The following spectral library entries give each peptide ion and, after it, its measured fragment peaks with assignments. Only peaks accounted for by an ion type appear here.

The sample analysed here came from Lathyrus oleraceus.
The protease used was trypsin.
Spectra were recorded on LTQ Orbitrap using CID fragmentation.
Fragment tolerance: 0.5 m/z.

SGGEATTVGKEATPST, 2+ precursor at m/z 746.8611
286.09 24 y3-H2O+
304.16 272 y3+
405.18 141 y4+
586.31 34 b7-H2O+
685.27 101 b8-H2O+
686.22 17 b8-H2O+ isotope
687.46 79 b15++
703.23 67 b8+
704.39 11 b8+ isotope
733.46 33 y7+
734.65 13 y7+ isotope
737.73 105 parent-H2O++
772.37 26 y8-H2O+
790.36 163 y8+
791.45 26 y8+ isotope
888.56 27 b10+
889.41 40 y9+
990.42 36 y10+
1017.46 30 b11+
1088.43 311 b12+
1089.43 77 b12+ isotope
1171.47 68 b13-H2O+
1189.49 999 b13+
1190.49 251 b13+ isotope
Conf.: 99%

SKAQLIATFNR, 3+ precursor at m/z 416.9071
175.13 78 y1+
216.15 76 b2+
264.73 95 b5++
269.16 161 b3-H2O+ or y4++
289.26 71 y2+
295.64 377 y5-H2O++
304.67 273 y5++
312.65 324 b6-NH3++ or b6-H2O++
321.24 820 b6++
352.19 434 y6-H2O++
356.77 355 b7++
361.31 75 y6++
398.31 276 b8-H2O++ or b4-NH3+
407.37 674 b8++
411.02 247 parent-H2O+++
436.21 335 y3+
480.79 64 b9++
508.30 171 y9-H2O++
528.30 999 b5+
537.24 356 y4+
608.48 664 y5+
641.37 386 b6+
703.37 234 y6-H2O+
712.55 57 b7+
Conf.: 99%

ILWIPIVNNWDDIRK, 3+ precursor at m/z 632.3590
199.14 22 a2+
227.06 32 b2+
413.22 32 b3+
526.25 38 b4+
532.71 212 b9++
685.55 415 y11++
742.09 123 y12++
835.12 999 y13++
1063.64 17 b9+
Conf.: 99%